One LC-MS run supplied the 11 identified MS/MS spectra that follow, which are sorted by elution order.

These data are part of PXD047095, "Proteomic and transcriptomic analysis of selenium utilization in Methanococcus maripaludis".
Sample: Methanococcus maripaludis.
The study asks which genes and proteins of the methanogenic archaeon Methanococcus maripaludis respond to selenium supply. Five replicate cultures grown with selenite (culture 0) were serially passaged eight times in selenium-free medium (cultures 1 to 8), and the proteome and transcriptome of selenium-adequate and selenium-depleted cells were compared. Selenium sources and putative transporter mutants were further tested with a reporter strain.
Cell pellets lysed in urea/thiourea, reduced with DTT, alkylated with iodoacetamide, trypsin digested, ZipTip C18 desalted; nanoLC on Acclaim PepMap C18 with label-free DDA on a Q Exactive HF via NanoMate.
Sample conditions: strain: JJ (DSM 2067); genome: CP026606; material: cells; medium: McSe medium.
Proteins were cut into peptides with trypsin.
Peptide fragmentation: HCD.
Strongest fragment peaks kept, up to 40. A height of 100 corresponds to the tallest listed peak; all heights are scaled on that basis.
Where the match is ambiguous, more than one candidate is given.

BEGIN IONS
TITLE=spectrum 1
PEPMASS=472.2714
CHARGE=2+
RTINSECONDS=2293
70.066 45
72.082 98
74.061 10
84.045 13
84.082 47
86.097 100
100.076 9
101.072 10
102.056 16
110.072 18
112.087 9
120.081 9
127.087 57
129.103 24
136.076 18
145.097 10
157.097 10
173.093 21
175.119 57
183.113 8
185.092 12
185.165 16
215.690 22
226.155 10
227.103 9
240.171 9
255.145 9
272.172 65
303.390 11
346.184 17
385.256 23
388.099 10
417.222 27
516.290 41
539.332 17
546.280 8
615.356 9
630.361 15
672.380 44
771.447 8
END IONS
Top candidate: ATVGVVAGGGR - 99%
Mods: none
Explained intensity: 36%
Backbone bonds with an ion: 7 of 10
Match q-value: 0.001
Organism: Methanococcus maripaludis
Precursor neutral mass: 942.528 Da
Stretches of unproven order: A1-T2
Identified fragments:
  72.082 immonium V
  175.119 y1
  672.380 y8
  516.290 y6
  417.222 y5
  173.093 b2
  346.184 y4
  145.097 a2
  74.061 immonium T
  112.087 immonium R-NH3
  615.356 y7
  771.447 y9

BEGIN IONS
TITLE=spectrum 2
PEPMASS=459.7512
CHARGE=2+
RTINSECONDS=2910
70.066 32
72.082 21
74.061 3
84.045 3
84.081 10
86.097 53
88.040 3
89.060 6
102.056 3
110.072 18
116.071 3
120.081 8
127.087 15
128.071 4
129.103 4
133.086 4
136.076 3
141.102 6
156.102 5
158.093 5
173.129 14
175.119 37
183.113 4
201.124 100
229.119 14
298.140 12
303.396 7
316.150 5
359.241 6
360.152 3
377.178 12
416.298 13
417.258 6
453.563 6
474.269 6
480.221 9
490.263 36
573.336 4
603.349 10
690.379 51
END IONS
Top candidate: DISIISDR - 99%
Mods: none
Explained intensity: 60%
Backbone bonds with an ion: 5 of 7
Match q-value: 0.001
Organism: Methanococcus maripaludis
Precursor neutral mass: 917.488 Da
Stretches of unproven order: D1-I2, S6-D7
Identified fragments:
  201.124 a2
  86.097 immonium L/I
  690.379 y6
  175.119 y1
  490.263 y4
  229.119 b2
  298.140 b3-H2O
  377.178 y3
  603.349 y5
  316.150 b3
  158.093 y1-NH3
  360.152 y3-NH3
  88.040 a1

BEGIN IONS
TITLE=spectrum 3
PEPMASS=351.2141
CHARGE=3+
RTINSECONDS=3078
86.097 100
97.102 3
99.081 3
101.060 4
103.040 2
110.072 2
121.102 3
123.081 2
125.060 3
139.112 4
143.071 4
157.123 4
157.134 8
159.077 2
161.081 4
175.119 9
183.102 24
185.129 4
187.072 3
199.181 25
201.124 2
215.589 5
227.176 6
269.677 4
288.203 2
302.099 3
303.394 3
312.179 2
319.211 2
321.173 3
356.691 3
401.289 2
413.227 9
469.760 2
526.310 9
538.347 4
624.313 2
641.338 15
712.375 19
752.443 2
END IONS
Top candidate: IIIADLTHR - 99%
Mods: none
Explained intensity: 71%
Backbone bonds with an ion: 7 of 8
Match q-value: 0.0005
Organism: Methanococcus maripaludis
Precursor neutral mass: 1050.620 Da
Stretches of unproven order: none
Identified fragments:
  86.097 immonium L/I
  199.181 a2
  712.375 y6
  641.338 y5
  175.119 y1
  526.310 y4
  413.227 y3
  157.134 int. IA-CO
  227.176 b2
  185.129 int. IA
  356.691 y6(2+)
  321.173 y5(2+)
  187.072 int. AD
  110.072 immonium H
  312.179 y2
  624.313 y5-NH3
  159.077 int. AD-CO

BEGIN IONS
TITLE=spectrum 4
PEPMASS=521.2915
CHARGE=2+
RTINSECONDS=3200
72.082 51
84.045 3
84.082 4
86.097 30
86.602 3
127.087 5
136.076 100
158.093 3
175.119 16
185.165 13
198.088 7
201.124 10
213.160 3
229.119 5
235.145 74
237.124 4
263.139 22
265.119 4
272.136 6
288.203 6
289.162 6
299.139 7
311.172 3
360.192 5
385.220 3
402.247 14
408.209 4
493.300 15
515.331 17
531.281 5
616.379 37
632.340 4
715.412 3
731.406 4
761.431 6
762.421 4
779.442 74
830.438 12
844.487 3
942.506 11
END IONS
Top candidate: VYYTLINR - 99%
Mods: none
Explained intensity: 79%
Backbone bonds with an ion: 7 of 7
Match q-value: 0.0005
Organism: Methanococcus maripaludis
Precursor neutral mass: 1040.568 Da
Stretches of unproven order: none
Identified fragments:
  136.076 immonium Y
  235.145 a2
  779.442 y6
  72.082 immonium V
  616.379 y5
  86.097 immonium L/I
  263.139 b2
  515.331 y4
  175.119 y1
  402.247 y3
  942.506 y7
  272.136 y2-NH3
  761.431 y6-H2O
  289.162 y2
  237.124 int. YT-CO
  762.421 y6-NH3
  265.119 int. YT
  385.220 y3-NH3
  158.093 y1-NH3

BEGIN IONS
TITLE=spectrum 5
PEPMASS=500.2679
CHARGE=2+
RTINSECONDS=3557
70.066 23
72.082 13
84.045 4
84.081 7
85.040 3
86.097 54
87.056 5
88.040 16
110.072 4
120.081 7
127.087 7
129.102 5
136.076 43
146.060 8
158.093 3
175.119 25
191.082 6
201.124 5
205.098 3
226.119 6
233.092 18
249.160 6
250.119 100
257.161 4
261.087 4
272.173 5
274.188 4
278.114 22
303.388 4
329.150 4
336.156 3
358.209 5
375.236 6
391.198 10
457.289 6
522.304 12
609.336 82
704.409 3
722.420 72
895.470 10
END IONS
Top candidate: NYISFTVR - 99%
Mods: none
Explained intensity: 77%
Backbone bonds with an ion: 6 of 7
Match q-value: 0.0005
Precursor neutral mass: 998.521 Da
Stretches of unproven order: N1-Y2
Identified fragments:
  250.119 a2
  609.336 y5
  722.420 y6
  86.097 immonium L/I
  136.076 immonium Y
  175.119 y1
  278.114 b2
  72.082 immonium V
  522.304 y4
  391.198 b3
  120.081 immonium F
  375.236 y3
  358.209 y3-NH3
  201.124 int. IS
  87.056 a1
  257.161 y2-NH3
  261.087 b2-NH3
  274.188 y2
  158.093 y1-NH3
  704.409 y6-H2O
  336.156 int. SFT

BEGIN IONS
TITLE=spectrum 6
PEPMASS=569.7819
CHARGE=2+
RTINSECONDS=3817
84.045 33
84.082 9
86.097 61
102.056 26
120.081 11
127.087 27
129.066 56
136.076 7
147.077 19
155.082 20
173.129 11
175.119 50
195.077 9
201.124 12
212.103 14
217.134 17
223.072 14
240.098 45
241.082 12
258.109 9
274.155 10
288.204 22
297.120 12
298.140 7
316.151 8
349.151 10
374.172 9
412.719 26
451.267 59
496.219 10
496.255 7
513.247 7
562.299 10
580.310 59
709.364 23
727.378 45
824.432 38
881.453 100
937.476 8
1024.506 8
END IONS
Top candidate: EQGPFEYLR - 99%
Mods: none
Explained intensity: 76%
Backbone bonds with an ion: 7 of 8
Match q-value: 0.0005
Organism: Methanococcus maripaludis
Precursor neutral mass: 1137.549 Da
Stretches of unproven order: E1-Q2
Identified fragments:
  881.453 y7
  86.097 immonium L/I
  451.267 y3
  580.310 y4
  175.119 y1
  727.378 y5
  240.098 b2-H2O
  824.432 y6
  84.045 immonium E-H2O
  127.087 int. GP-CO
  102.056 a1
  412.719 y6(2+)
  709.364 y5-H2O
  288.204 y2
  155.082 int. GP
  241.082 b2-NH3
  297.120 b3-H2O
  120.081 immonium F
  562.299 y4-H2O
  258.109 b2
  374.172 int. PFE
  136.076 immonium Y
  496.255 y8-H2O(2+)

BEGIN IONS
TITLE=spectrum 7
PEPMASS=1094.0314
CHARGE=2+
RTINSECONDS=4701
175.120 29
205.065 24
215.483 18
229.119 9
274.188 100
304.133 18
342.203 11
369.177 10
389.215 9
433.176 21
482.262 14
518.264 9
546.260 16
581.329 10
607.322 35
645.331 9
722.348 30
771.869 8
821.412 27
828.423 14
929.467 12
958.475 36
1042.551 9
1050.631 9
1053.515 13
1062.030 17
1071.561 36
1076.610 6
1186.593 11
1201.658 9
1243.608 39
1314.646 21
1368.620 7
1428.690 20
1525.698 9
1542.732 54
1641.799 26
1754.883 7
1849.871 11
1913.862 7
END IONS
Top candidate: GM[+15.9949]VELVNNAGDIHVDFADVR - 99%
Mods: oxidation on M2
Explained intensity: 88%
Backbone bonds with an ion: 17 of 19
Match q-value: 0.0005
Precursor neutral mass: 2186.048 Da
Stretches of unproven order: G1-M2, F16-A17
Identified fragments:
  274.188 y2
  1542.732 y14
  1243.608 y11
  958.475 y8
  1071.561 y9
  607.322 y5
  722.348 y6
  175.120 y1
  821.412 y7
  1641.799 y15
  205.065 b2
  1314.646 y12
  433.176 b4
  1428.690 y13
  304.133 b3
  1062.030 parent-CH4SO(2+)
  546.260 b5
  482.262 b5-CH4SO
  342.203 int. VEL
  1186.593 y10
  1849.871 b18-CH4SO
  581.329 b6-CH4SO
  369.177 b4-CH4SO
  229.119 int. VE
  645.331 b6
  518.264 a5
  1525.698 y14-NH3
  389.215 y3
  771.869 y14(2+)
  1754.883 y16
  1913.862 b18

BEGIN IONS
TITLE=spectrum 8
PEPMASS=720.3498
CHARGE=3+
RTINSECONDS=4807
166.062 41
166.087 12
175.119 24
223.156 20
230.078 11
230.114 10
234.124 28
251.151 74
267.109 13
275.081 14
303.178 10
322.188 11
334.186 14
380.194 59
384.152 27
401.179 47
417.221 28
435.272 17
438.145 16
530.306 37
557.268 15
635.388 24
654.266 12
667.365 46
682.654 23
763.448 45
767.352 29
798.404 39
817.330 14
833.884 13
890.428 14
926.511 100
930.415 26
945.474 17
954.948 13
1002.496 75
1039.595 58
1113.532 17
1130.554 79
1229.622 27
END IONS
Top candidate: IHEIC[+57.0215]NYVQGFMHLNQR - 99%
Mods: carbamidomethylation on C5
Explained intensity: 62%
Backbone bonds with an ion: 15 of 16
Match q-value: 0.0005
Organism: Methanococcus maripaludis
Precursor neutral mass: 2158.028 Da
Stretches of unproven order: C5-N6
Identified fragments:
  1130.554 y9
  1002.496 y8
  251.151 b2
  380.194 b3
  667.365 y5
  798.404 y6
  530.306 y4
  767.352 b6
  417.221 y3
  1229.622 y10
  930.415 b7
  175.119 y1
  682.654 y16(3+)
  223.156 a2
  945.474 y7
  1113.532 y9-NH3
  438.145 int. C[+57.0215]NY
  557.268 y9-NH3(2+)
  334.186 y5(2+)
  890.428 y14(2+)
  275.081 int. C[+57.0215]N
  267.109 int. HE
  833.884 y13(2+)
  954.948 y15(2+)
  303.178 y2

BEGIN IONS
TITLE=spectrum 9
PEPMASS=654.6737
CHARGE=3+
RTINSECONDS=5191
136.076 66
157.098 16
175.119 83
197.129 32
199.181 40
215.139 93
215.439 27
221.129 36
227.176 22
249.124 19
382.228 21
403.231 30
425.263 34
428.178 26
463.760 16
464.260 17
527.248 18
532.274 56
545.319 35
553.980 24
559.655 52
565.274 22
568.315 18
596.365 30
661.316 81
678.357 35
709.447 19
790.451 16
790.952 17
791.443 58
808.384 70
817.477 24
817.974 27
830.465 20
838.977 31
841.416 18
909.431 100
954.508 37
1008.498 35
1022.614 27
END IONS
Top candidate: LLAEHNLYVTFEEIDR - 99%
Mods: none
Explained intensity: 53%
Backbone bonds with an ion: 10 of 15
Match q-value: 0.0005
Organism: Methanococcus maripaludis
Precursor neutral mass: 1960.999 Da
Stretches of unproven order: A3-N6, I14-D15
Identified fragments:
  909.431 y7
  175.119 y1
  661.316 y5
  808.384 y6
  136.076 immonium Y
  791.443 b7
  532.274 y4
  199.181 a2
  954.508 b8
  221.129 int. TF-CO
  1008.498 y8
  678.357 b6
  403.231 y3
  227.176 b2
  249.124 int. TF

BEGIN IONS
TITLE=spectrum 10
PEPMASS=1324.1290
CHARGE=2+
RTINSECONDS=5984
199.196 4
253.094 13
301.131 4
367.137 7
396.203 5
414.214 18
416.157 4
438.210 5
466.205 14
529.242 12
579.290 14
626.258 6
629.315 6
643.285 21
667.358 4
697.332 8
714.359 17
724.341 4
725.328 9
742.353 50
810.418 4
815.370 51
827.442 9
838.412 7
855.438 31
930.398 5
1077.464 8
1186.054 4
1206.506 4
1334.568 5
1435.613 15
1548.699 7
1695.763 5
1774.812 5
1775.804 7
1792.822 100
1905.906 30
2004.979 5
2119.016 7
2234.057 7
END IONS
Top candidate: LYHDNVLPFLTQEFDGEQYYR - 99%
Mods: none
Explained intensity: 92%
Backbone bonds with an ion: 14 of 20
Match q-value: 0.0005
Precursor neutral mass: 2646.243 Da
Stretches of unproven order: L1-Y2, G16-R21
Identified fragments:
  1792.822 y14
  815.370 y6
  742.353 b6
  855.438 b7
  1905.906 y15
  643.285 b5
  414.214 b3
  714.359 a6
  1435.613 y11
  466.205 int. HDNV
  253.094 int. HD
  529.242 b4
  827.442 a7
  725.328 b6-NH3
  1077.464 y8
  1548.699 y12
  838.412 b7-NH3
  367.137 int. HDN
  2119.016 y17
  2234.057 y18
  1775.804 y14-NH3
  626.258 b5-NH3
  930.398 y7
  2004.979 y16
  1334.568 y10
  1774.812 y14-H2O
  396.203 b3-H2O
  1695.763 y13
  1186.054 y19(2+)
  1206.506 y9
  416.157 int. YHD
  724.341 b6-H2O
  301.131 int. YH

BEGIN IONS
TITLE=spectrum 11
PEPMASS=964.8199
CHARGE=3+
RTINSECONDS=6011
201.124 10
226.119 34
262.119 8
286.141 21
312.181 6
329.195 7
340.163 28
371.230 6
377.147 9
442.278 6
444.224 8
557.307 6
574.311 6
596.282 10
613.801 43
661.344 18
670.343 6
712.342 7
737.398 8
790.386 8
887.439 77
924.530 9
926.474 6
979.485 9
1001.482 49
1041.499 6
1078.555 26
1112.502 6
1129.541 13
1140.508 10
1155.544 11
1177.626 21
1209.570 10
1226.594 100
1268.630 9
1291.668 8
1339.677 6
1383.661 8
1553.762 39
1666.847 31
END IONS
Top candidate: GIDINDLTHVVNFDIPQNPESYVHR - 99%
Mods: none
Explained intensity: 83%
Backbone bonds with an ion: 14 of 24
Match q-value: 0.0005
Precursor neutral mass: 2891.438 Da
Stretches of unproven order: G1-D3, I4-H9, F13-D14, Y22-V23, H24-R25
Identified fragments:
  1226.594 y10
  887.439 y7
  1001.482 y8
  613.801 y10(2+)
  1553.762 b14
  226.119 int. PQ
  1666.847 b15
  340.163 int. PQN
  1078.555 b10
  1177.626 b11
  286.141 b3
  661.344 y5
  1129.541 y9
  1209.570 y10-NH3
  979.485 b9
  377.147 int. NFD
  444.224 y7(2+)
  262.119 int. NF
  790.386 y6
  1291.668 b12
  312.181 y2
  1339.677 y11
  670.343 y11(2+)
  574.311 y4